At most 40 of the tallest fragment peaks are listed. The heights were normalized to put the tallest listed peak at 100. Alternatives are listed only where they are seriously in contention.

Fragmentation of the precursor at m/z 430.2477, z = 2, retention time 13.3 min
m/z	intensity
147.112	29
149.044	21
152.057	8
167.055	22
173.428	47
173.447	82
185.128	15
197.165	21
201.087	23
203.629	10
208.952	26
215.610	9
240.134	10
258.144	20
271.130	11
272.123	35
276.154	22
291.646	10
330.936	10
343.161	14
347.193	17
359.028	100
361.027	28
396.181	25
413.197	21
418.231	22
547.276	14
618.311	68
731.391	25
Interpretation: KIAEAAEK (very strong, 99%)
Modifications: none; Molecular formula: C37H66N10O13; Calculated mass: 858.4811 Da; From protein: Nitrite and sulfite reductase subunit (CD630_17960, Q187A4); Measured neutral mass: 858.481 Da
Ions assigned:
147.112	29	y1
149.044	21	none
152.057	8	none
167.055	22	none
173.428	47	none
173.447	82	none
185.128	15	none
197.165	21	none
201.087	23	none
203.629	10	none
208.952	26	none
215.610	9	none
240.134	10	none
258.144	20	y2-H2O
271.130	11	none
272.123	35	int AEA
276.154	22	y2
291.646	10	none
330.936	10	none
343.161	14	int AEAA
347.193	17	y3
359.028	100	none
361.027	28	none
396.181	25	none
413.197	21	none
418.231	22	y4
547.276	14	y5
618.311	68	y6
731.391	25	y7

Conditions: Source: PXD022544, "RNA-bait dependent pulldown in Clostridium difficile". Biological source: Clostridioides difficile 630. Sample conditions: strain: 630; material: cell lysate; extract: RNA-bait pull-down eluate (streptavidin beads). Digestion: trypsin. Spectra from Orbitrap Fusion, fragmentation method HCD.